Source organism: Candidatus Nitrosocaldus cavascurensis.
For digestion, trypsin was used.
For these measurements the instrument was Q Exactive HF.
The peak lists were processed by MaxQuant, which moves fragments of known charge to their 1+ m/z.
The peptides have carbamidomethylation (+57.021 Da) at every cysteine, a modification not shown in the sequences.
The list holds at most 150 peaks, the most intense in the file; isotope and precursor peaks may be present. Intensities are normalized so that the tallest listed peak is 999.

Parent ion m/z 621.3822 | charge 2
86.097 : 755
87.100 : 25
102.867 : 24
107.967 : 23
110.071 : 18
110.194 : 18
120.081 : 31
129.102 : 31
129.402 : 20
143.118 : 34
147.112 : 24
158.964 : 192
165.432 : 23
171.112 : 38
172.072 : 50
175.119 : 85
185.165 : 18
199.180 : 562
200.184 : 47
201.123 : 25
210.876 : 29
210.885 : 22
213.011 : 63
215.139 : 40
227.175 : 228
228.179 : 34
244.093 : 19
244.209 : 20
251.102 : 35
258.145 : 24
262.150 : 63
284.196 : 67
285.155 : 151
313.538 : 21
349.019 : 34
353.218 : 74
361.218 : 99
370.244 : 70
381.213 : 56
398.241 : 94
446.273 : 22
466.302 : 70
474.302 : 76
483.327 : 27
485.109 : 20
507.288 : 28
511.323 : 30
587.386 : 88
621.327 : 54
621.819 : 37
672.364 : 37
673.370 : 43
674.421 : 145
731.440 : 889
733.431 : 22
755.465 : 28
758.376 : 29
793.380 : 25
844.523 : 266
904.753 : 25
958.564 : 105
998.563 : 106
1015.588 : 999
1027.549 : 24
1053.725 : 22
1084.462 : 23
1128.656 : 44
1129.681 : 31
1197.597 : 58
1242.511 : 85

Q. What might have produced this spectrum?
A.
* LLGNLGSLIVSR (99%)

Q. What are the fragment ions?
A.
175.119  y1 +R
262.150  y2 +S
361.218  y3 +V
474.302  y4 +I
587.386  y5 +L
674.421  y6 +S
731.440  y7 +G
844.523  y8 +L
958.564  y9 +N
1015.588  y10 +G
227.175  b2 +LL
284.196  b3 +G
398.241  b4 +N
511.323  b5 +L
998.563  y10-17
381.213  b4-17
199.180  a2
370.244  a4
483.327  a5
143.118  int. LG-28
171.112  int. LG
172.072  int. GN
201.123  int. SL
258.145  int. LGS
285.155  int. LGN
86.097  imm(L/I)
87.100  imm(L/I) isotope
200.184  a2 isotope
228.179  b2 isotope

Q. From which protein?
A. UPF0056 membrane protein (NCAV_1137, A0A2K5ARN1), residues 163 to 174.

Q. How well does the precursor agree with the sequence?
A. By calculation the m/z is 621.3824, which means an error of -0.4 ppm.

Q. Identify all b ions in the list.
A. b2, b3, b4 and b5.